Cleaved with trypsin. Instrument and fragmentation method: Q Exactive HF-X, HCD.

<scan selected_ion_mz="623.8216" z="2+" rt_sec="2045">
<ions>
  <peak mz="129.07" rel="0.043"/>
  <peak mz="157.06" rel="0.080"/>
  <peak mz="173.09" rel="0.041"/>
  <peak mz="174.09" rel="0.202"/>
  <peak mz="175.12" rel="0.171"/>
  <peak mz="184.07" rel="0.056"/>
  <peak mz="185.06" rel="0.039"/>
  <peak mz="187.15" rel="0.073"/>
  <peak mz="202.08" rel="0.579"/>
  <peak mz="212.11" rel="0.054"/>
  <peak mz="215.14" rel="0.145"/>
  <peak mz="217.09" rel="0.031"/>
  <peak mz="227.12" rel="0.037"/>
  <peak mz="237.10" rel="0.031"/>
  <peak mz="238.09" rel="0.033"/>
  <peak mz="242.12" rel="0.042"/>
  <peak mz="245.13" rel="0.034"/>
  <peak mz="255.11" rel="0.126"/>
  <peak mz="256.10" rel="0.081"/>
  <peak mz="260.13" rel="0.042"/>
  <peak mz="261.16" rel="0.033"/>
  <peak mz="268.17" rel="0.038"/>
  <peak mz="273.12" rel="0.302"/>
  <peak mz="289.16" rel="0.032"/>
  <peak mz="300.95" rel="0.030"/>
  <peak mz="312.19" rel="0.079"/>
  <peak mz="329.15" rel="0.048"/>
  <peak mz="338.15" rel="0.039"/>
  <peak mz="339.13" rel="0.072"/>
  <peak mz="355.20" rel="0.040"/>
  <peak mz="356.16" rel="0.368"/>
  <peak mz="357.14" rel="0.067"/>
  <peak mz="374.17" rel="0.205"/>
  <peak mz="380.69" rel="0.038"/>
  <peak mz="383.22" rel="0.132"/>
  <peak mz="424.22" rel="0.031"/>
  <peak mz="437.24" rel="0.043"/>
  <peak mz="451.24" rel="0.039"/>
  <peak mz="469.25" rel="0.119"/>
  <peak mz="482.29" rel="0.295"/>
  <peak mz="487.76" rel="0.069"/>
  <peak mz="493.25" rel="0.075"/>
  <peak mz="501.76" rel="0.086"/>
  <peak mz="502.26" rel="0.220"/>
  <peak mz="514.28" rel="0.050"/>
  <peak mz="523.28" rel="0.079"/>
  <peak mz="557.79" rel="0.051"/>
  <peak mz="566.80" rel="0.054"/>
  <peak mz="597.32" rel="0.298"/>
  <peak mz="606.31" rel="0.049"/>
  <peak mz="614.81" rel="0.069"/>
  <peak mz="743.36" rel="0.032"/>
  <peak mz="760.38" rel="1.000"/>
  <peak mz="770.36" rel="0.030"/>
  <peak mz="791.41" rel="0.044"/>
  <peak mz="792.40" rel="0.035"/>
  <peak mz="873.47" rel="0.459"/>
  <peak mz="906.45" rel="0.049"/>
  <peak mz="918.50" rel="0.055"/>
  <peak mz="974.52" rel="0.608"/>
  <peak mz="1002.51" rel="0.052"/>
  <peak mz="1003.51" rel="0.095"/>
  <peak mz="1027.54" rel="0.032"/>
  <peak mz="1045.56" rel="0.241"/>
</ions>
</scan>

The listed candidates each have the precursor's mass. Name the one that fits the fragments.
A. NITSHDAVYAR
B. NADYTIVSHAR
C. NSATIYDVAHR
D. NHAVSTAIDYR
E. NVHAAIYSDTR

The answer is C.

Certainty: 99%
Identified fragments:
173.09	internal AT
174.09	a2
175.12	y1
184.07	b2-H2O
185.06	b2-NH3
187.15	internal TI-CO
202.08	b2
215.14	internal TI
242.12	internal SAT-H2O
245.13	a3
255.11	b3-H2O
256.10	b3-NH3
260.13	internal SAT
273.12	b3
356.16	b4-H2O
357.14	b4-NH3
374.17	b4
380.69	y6²⁺
383.22	y3
437.24	y7²⁺
469.25	b5-H2O
482.29	y4
487.76	y8²⁺
514.28	y9-H2O²⁺
523.28	y9²⁺
557.79	y10-H2O²⁺
566.80	y10²⁺
597.32	y5
614.81	prec-H2O²⁺
743.36	y6-NH3
760.38	y6
873.47	y7
974.52	y8
1027.54	y9-H2O
1045.56	y9